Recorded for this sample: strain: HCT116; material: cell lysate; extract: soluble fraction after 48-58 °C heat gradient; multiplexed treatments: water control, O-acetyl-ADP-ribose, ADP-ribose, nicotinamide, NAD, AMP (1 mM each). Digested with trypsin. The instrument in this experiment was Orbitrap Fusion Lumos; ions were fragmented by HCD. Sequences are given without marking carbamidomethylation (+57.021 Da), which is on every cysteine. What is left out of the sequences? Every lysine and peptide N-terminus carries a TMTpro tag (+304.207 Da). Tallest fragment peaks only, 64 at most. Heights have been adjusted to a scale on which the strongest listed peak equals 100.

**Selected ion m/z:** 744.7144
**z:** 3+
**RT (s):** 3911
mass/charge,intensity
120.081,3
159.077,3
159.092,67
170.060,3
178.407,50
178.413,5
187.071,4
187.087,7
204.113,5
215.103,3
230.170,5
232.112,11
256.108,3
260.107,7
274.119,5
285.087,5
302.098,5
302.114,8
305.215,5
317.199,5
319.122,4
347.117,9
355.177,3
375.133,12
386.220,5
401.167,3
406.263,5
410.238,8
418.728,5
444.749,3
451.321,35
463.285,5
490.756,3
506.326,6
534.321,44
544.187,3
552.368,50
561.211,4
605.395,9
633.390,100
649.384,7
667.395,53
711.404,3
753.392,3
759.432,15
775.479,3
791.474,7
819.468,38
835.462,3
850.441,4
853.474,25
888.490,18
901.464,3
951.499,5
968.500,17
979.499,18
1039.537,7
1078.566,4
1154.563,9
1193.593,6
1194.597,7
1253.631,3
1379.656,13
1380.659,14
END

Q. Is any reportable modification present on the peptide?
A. Negative.

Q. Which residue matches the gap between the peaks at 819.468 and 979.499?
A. The gap amounts to 160.031; the matching residue is cysteine (C) with carbamidomethylation at residue mass 160.031.

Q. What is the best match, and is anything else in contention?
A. TGAVWCVDADWDTK
Assignment confidence: 0.99

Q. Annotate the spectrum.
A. DA-CO internal at 159.077; W immonium at 159.092; DA internal at 187.071; VD internal at 215.103; CV-CO internal at 232.112; CV internal at 260.107; DW-CO internal at 274.119; DAD internal at 302.098; DW internal at 302.114; whole tag at 305.215; WC-CO internal at 319.122; WC internal at 347.117; CVD internal at 375.133; VDAD internal at 401.167; b1 at 406.263; y4-NH3^2 at 418.728; y1 at 451.321; b2 at 463.285; a3 at 506.326; b3 at 534.321; y2 at 552.368; WCVD internal at 561.211; a4 at 605.395; b4 at 633.390; y3-H2O at 649.384; y3 at 667.395; a5 at 791.474; b5 at 819.468; y4-H2O at 835.462; y4 at 853.474; a6 at 951.499; y5 at 968.500; b6 at 979.499; y6 at 1039.537; b7 at 1078.566; y7 at 1154.563; b8 at 1193.593; b8 13C at 1194.597; y8 at 1253.631; b10 at 1379.656; b10 13C at 1380.659

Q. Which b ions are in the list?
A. b1, b2, b3, b4, b5, b6, b7, b8 and b10.

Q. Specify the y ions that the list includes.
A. y1, y2, y3, y4, y5, y6, y7 and y8.

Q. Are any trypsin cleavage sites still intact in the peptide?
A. Zero.

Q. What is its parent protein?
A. Eukaryotic translation initiation factor 3 subunit I (EIF3I, Q13347), residues 52 to 65.